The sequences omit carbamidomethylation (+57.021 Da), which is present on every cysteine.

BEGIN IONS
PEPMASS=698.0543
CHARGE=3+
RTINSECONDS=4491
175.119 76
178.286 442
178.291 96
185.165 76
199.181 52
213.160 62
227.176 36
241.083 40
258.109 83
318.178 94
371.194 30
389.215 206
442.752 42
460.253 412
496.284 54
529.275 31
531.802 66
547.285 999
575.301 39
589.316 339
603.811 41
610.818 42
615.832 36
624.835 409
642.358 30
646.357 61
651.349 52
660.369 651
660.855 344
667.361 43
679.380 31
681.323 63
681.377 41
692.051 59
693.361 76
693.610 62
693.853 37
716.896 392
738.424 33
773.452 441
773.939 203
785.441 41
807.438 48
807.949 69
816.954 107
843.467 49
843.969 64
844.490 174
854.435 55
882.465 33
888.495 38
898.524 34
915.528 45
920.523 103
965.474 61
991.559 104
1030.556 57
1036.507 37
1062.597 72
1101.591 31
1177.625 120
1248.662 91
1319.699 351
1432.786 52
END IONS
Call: VLESLHGALAADAALLSAAE(+14.02)R (0.90)
Molecular formula: C91H154N26O30
Calculated mass: 2091.1324 Da
Explained intensity: 76%
Bond coverage: 15 of 20
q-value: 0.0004
Protein: Chaperone protein HscA (hscA, P0A6Z2)
Position in protein: 539-559
Annotation: y1 = 175.119 | y2 = 318.178 | y3 = 389.215 | y4 = 460.253 | y5 = 547.285 | y6 = 660.369 | y7 = 773.452 | y8 = 844.490 | y9 = 915.528 | y10 = 1030.556 | y11 = 1101.591 | b2 = 213.160 | b6 = 679.380 | b8 = 807.438 | b9 = 920.523 | b10 = 991.559 | b10++ = 496.284 | b11 = 1062.597 | b11++ = 531.802 | b12 = 1177.625 | b12++ = 589.316 | b13 = 1248.662 | b13++ = 624.835 | b14 = 1319.699 | b15 = 1432.786 | b15++ = 716.896 | b17++ = 816.954 | y5-H2O = 529.275 | y6-H2O = 642.358 | b13-H2O++ = 615.832 | b14-H2O++ = 651.349 | b17-H2O++ = 807.949 | b18-H2O++ = 843.467 | a2 = 185.165 | precursor-H2O+++ = 692.051 | internal LL-CO = 199.181 | internal LL = 227.176 | internal AAD = 258.109 | internal LAAD = 371.194 | b18-H2O++ isotope = 843.969

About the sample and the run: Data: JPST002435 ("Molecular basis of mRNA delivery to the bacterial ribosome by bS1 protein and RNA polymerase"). Taxonomy: Escherichia coli. Sample details: fraction: peptide SEC fraction 7. Enzymatic digestion was performed using trypsin. Spectra were recorded on Orbitrap Fusion Lumos using HCD fragmentation.